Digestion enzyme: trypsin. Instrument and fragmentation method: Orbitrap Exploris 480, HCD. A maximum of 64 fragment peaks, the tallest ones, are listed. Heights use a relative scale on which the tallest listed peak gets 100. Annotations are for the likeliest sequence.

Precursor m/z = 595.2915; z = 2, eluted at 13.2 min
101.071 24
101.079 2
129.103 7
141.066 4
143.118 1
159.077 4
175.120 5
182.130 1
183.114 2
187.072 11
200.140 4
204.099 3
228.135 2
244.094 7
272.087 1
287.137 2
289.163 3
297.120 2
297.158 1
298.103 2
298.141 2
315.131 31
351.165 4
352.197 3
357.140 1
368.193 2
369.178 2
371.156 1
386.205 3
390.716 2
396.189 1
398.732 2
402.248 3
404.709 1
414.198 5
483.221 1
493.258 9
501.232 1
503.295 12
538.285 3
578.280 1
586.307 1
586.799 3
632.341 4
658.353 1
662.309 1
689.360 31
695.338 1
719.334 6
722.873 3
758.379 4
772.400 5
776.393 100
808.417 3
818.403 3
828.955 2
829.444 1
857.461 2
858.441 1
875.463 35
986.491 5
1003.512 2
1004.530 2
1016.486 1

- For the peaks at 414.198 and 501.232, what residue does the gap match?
  Subtraction gives 87.034, which matches the residue mass of serine (S) (87.032).

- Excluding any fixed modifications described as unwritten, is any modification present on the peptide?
  No, none to report.

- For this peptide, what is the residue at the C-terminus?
  Arginine, symbol R.

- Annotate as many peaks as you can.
  101.071 -> immonium Q | 159.077 -> a2 | 175.120 -> y1 | 187.072 -> b2 | 200.140 -> int(QV-28) | 228.135 -> int(QV) | 244.094 -> int(DQ) | 287.137 -> a3 | 289.163 -> y2 | 297.120 -> b3-18 | 298.103 -> b3-17 | 315.131 -> b3 | 386.205 -> a4 | 396.189 -> b4-18 | 402.248 -> y3 | 414.198 -> b4 | 483.221 -> b5-18 | 493.258 -> y9-18^2 | 501.232 -> b5 | 503.295 -> y4 | 632.341 -> y5 | 689.360 -> y6 | 758.379 -> y7-18 | 776.393 -> y7 | 858.441 -> y8-17 | 875.463 -> y8 | 986.491 -> y9-17 | 1003.512 -> y9

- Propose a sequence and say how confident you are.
  ADQVSGETLNR
Confidence: 0.90
Lower-ranked matches: none